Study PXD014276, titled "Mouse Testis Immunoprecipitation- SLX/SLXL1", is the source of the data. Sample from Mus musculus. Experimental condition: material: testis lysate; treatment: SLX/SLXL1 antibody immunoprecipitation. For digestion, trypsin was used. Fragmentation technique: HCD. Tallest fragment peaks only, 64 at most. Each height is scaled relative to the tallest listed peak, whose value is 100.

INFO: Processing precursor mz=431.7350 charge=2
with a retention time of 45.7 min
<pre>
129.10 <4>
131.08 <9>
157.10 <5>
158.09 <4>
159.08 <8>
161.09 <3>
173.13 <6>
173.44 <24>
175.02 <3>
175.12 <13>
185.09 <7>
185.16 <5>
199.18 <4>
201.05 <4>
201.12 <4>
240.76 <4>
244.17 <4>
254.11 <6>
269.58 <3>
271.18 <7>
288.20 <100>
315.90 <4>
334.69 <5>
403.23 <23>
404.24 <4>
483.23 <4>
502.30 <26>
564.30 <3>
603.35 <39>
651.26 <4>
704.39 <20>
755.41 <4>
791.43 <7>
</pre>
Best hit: ASLESSLR
P(correct): 95%
Mass error: -0.2 ppm | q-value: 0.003 | Protein match: Uncharacterized protein (Rnf146, Q9CTM5) | Taxon: Mus musculus | Stretches of unproven order: L3-S6
Peak identities:
131.08: a2+
158.09: y1-NH3+
159.08: b2+
173.13: SL-CO internal
175.12: y1+
201.12: SL internal
244.17: a3+
271.18: y2-NH3+
288.20: y2+
704.39: y6+
791.43: y7+